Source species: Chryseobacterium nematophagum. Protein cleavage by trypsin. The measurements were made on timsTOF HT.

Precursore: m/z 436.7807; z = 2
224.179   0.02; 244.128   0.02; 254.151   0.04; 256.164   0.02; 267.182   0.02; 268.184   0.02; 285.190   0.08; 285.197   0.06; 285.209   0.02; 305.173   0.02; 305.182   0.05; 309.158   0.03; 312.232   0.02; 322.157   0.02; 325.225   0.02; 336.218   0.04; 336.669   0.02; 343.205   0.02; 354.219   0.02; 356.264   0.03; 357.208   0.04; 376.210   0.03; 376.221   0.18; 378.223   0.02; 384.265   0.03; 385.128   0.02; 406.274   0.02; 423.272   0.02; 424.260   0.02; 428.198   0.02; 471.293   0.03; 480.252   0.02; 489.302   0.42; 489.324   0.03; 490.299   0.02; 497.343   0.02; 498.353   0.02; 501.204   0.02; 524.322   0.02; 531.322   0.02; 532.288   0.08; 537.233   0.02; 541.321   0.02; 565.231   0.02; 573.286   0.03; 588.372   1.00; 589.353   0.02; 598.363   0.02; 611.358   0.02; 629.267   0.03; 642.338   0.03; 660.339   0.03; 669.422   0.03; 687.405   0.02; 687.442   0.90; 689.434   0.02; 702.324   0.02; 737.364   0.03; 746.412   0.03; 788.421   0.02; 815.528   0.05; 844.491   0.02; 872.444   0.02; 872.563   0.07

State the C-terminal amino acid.
It is lysine (K).

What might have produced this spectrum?
GKVVIASAK
Estimated confidence: near certain, 99%

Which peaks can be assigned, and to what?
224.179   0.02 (?); 244.128   0.02 (?); 254.151   0.04 (?); 256.164   0.02 (?); 267.182   0.02 (b3-H2O); 268.184   0.02 (?); 285.190   0.08 (b3); 285.197   0.06 (?); 285.209   0.02 (?); 305.173   0.02 (?); 305.182   0.05 (y3); 309.158   0.03 (?); 312.232   0.02 (?); 322.157   0.02 (?); 325.225   0.02 (?); 336.218   0.04 (?); 336.669   0.02 (?); 343.205   0.02 (?); 354.219   0.02 (?); 356.264   0.03 (a4); 357.208   0.04 (?); 376.210   0.03 (?); 376.221   0.18 (y4); 378.223   0.02 (?); 384.265   0.03 (b4); 385.128   0.02 (?); 406.274   0.02 (?); 423.272   0.02 (?); 424.260   0.02 (?); 428.198   0.02 (?); 471.293   0.03 (y5-H2O); 480.252   0.02 (?); 489.302   0.42 (y5); 489.324   0.03 (?); 490.299   0.02 (?); 497.343   0.02 (b5); 498.353   0.02 (?); 501.204   0.02 (?); 524.322   0.02 (?); 531.322   0.02 (?); 532.288   0.08 (?); 537.233   0.02 (?); 541.321   0.02 (?); 565.231   0.02 (?); 573.286   0.03 (?); 588.372   1.00 (y6); 589.353   0.02 (?); 598.363   0.02 (?); 611.358   0.02 (?); 629.267   0.03 (?); 642.338   0.03 (?); 660.339   0.03 (?); 669.422   0.03 (y7-H2O); 687.405   0.02 (?); 687.442   0.90 (y7); 689.434   0.02 (?); 702.324   0.02 (?); 737.364   0.03 (?); 746.412   0.03 (?); 788.421   0.02 (?); 815.528   0.05 (y8); 844.491   0.02 (?); 872.444   0.02 (?); 872.563   0.07 (prec)